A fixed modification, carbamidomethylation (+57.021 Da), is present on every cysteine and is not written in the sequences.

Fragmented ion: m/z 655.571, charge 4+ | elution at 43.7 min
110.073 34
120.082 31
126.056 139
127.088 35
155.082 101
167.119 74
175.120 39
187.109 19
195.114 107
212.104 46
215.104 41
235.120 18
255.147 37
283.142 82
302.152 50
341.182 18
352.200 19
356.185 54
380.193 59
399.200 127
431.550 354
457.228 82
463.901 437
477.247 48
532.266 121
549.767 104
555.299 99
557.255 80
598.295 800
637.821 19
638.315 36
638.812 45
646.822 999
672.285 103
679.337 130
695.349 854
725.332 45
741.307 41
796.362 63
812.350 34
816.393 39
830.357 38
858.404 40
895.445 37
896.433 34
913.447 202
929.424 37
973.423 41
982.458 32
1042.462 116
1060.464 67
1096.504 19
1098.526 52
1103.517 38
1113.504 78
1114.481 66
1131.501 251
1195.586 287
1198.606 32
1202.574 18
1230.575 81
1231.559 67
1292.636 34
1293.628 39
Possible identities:
* GPFPGVSTDDSAVPPPGGAPHFGHYR (secure)
Modifications: none
Cleavages seen: 15 of 25
Source protein: E3 ubiquitin-protein ligase ZNRF1 (ZNRF1, Q8ND25)
Location: 13-38
Species: Homo sapiens
Neutral mass: 2618.255 Da
Fragment matches:
175.120	y1
532.266	y4
679.337	y5
816.393	y6
913.447	y7
457.228	y7++
1098.526	y10
549.767	y10++
1195.586	y11
598.295	y11++
1292.636	y12
646.822	y12++
431.550	y12+++
695.349	y13++
463.901	y13+++
155.082	b2
302.152	b3
555.299	b6
858.404	b9
1060.464	b11
1131.501	b12
1230.575	b13
638.315	y12-NH3++
1042.462	b11-H2O
127.088	a2
1202.574	a13
167.119	PP-CO internal
187.109	VS internal
195.114	PP internal
212.104	PGG internal
235.120	PH internal
283.142	PGGA internal
341.182	PGVS internal
380.193	PPGGA internal
477.247	PPPGGA internal
110.073	Imm-H
120.082	Imm-F
638.812	y12-NH3++ iso1

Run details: Taxon: Homo sapiens. The protein sample was treated with trypsin for digestion. Peptide fragmentation: HCD.